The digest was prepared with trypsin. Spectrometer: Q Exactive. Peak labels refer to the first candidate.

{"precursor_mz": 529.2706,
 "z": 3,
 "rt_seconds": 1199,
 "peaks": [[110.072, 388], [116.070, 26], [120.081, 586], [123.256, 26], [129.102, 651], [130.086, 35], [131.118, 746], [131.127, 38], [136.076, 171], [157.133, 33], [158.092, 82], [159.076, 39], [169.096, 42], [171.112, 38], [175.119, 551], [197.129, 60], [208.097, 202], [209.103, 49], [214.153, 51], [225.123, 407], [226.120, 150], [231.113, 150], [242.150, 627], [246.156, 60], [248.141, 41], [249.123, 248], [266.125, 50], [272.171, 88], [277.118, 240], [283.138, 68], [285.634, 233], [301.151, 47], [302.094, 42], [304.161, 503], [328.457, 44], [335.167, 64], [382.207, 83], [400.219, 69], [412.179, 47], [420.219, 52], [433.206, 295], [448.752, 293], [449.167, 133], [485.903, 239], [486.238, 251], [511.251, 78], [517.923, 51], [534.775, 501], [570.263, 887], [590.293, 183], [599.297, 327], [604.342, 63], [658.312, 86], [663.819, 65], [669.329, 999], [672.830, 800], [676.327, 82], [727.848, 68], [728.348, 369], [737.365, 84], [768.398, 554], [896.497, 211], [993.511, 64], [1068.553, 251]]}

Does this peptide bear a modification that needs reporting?
No, none.

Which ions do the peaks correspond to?
110.072 [H immonium], 120.081 [F immonium], 158.092 [y1-NH3], 175.119 [y1], 214.153 [a2], 225.123 [b2-NH3], 242.150 [b2], 277.118 [y4-NH3++], 285.634 [y4++], 301.151 [internal GDK], 304.161 [y2], 400.219 [internal GDKV], 433.206 [y3], 486.238 [b4-H2O], 570.263 [y4], 590.293 [y10-H2O++], 599.297 [y10++], 663.819 [y11-H2O++], 672.830 [y11++], 727.848 [y12-H2O++], 728.348 [y12-NH3++]

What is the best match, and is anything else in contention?
LQFDGDKVIHEER
Confidence in the match: high, 85%
Other possibilities: LQFDGDKIVHEER [very low, 10%]
The order of two neighbouring residues is in doubt.

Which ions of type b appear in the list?
b2.